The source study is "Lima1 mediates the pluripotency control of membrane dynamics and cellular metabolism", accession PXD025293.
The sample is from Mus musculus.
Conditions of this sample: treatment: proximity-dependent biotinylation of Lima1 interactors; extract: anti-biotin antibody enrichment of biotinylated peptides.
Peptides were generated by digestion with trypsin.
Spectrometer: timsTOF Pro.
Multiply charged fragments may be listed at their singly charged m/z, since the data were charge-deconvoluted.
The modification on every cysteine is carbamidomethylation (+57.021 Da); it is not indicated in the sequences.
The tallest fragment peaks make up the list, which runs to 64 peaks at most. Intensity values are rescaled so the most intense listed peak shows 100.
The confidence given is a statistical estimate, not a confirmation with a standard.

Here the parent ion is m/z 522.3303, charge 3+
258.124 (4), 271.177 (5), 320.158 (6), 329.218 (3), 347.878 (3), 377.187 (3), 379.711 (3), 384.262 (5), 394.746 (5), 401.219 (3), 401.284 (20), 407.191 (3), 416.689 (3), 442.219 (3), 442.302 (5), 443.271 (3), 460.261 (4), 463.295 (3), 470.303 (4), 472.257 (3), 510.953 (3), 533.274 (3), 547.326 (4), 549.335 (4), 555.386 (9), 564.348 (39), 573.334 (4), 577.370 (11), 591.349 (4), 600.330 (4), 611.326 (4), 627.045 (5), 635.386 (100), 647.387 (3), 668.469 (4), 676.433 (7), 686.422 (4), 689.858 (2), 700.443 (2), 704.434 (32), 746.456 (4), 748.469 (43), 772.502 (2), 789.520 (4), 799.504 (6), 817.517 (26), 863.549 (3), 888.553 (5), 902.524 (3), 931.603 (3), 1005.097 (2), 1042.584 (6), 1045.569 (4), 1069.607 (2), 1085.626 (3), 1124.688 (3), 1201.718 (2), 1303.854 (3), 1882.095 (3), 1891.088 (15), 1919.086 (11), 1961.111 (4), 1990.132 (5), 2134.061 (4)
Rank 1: VYKSLLLLAYLIR
Match confidence: almost certain
Lower-ranked matches: none found
Modifications: none
Chemical formula: C77H129N17O17
Theoretical neutral mass: 1563.9752 Da
Precursor mass error: -3.9 ppm
Backbone bonds with an ion: 6 of 12
Protein: Clathrin interactor 1 (Clint1, Q99KN9)
Observed mass: 1563.969 Da
Stretches of unproven order: V1-L5, L11-R13
Peaks accounted for:
m/z 271.177: y2-NH3
m/z 329.218: internal-KSL
m/z 384.262: y3-NH3
m/z 401.284: y3
m/z 442.302: internal-KSLL
m/z 547.326: y4-NH3
m/z 564.348: y4
m/z 573.334: b5-H2O
m/z 591.349: b5
m/z 635.386: y5
m/z 676.433: a6
m/z 686.422: b6-H2O
m/z 704.434: b6
m/z 748.469: y6
m/z 789.520: a7
m/z 799.504: b7-H2O
m/z 817.517: b7